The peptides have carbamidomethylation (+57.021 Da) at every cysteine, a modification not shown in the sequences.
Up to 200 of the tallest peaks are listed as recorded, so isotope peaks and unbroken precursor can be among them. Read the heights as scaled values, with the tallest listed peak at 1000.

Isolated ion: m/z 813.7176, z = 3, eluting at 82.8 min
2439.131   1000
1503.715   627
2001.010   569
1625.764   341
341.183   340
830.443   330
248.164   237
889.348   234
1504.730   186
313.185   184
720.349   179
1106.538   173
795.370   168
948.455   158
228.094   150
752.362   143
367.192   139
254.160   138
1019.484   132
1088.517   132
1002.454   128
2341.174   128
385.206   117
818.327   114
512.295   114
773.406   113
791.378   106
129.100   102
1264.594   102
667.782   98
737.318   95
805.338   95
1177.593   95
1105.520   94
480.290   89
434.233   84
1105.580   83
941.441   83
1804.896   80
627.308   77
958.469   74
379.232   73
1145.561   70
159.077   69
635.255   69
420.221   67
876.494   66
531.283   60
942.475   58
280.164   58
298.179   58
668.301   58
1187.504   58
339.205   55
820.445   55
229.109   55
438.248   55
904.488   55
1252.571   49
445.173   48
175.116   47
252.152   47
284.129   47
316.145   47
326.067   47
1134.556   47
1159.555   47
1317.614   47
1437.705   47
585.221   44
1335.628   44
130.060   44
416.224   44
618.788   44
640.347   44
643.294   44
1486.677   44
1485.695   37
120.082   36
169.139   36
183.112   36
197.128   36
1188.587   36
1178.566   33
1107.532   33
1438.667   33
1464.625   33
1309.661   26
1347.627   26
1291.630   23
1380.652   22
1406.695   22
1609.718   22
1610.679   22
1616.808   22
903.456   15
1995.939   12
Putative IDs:
- RPPS[+79.9663]GGADAIGQM[+15.9949]FQGPELWTK, probability 90%
Mods: phosphorylation on S4 and oxidation on M13
Mass error: +9.0 ppm
Bonds covered: 11 of 21
Measured neutral mass: 2438.131 Da
Fragment annotation: 120.08 is immonium F; 248.16 is y2; 254.16 is b2; 416.22 is y3-H2O; 434.23 is y3; 445.17 is b9 2+; 618.79 is b13-H3PO4 2+; 627.31 is internal PELWT; 667.78 is b13 2+; 720.35 is b8-H3PO4; 773.41 is y6; 791.38 is b9-H3PO4; 805.34 is b15 2+; 818.33 is b8; 830.44 is y7; 889.35 is b9; 1002.45 is b10; 1105.58 is y9; 1187.50 is b12; 1380.65 is y11; 1437.71 is y12; 1464.63 is b14-NH3
Probable co-eluting peptide: SAS[+79.9663]LPVTSIPAASASASFSDSLHR (3+), giving 159.08 is b2; 512.30 is y4; 948.46 is y8; 1019.48 is y9; 1264.59 is y12; 1335.63 is y13; 1503.72 is y15; 1616.81 is y16; 2001.01 is y20

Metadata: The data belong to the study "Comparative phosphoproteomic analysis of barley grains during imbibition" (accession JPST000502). Cleaved with trypsin. Instrument = TripleTOF 5600.